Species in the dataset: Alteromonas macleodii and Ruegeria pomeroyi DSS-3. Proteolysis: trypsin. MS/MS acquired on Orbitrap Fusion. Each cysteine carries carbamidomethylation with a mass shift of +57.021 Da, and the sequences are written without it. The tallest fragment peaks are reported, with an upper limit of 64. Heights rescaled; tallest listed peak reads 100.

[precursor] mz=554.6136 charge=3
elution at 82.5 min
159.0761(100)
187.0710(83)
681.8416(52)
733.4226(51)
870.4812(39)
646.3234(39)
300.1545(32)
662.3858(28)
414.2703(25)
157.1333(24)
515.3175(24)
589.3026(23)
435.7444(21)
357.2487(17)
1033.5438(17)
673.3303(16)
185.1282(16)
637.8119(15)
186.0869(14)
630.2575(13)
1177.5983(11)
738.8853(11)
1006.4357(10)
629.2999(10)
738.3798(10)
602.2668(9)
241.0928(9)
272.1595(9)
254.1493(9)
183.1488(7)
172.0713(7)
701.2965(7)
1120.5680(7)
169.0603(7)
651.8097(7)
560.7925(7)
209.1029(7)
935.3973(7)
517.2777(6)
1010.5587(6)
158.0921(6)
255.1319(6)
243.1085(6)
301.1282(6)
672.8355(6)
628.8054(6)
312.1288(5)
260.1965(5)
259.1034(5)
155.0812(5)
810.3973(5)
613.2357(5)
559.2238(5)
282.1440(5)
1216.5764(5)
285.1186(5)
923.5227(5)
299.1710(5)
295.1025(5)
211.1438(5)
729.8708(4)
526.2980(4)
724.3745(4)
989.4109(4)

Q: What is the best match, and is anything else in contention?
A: DALANGSYHAFTGPLK
Confidence in the match: 0.99

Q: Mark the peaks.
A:
ion	m/z
y2	260.1965
y3	357.2487
y4	414.2703
y5	515.3175
y6	662.3858
y7	733.4226
y8	870.4812
y8²⁺	435.7444
y9	1033.5438
y9²⁺	517.2777
y10	1120.5680
y10²⁺	560.7925
y11	1177.5983
y11²⁺	589.3026
y12²⁺	646.3234
y13²⁺	681.8416
y14²⁺	738.3798
b2	187.0710
b3	300.1545
y12-NH3²⁺	637.8119
y13-H2O²⁺	672.8355
y13-NH3²⁺	673.3303
y14-NH3²⁺	729.8708
b2-H2O	169.0603
b3-H2O	282.1440
a2	159.0761
a3	272.1595
internal GP	155.0812
internal AL-CO	157.1333
internal AN-CO	158.0921
internal NG	172.0713
internal PL-CO	183.1488
internal AL	185.1282
internal AN	186.0869
internal HA	209.1029
internal PL	211.1438
internal NGS-H2O	241.0928
internal ANG	243.1085
internal NGS	259.1034
internal LAN	299.1710
internal YH	301.1282
y14²⁺ iso1	738.8853

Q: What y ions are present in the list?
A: y2, y3, y4, y5, y6, y7, y8, y9, y10, y11, y12, y13 and y14.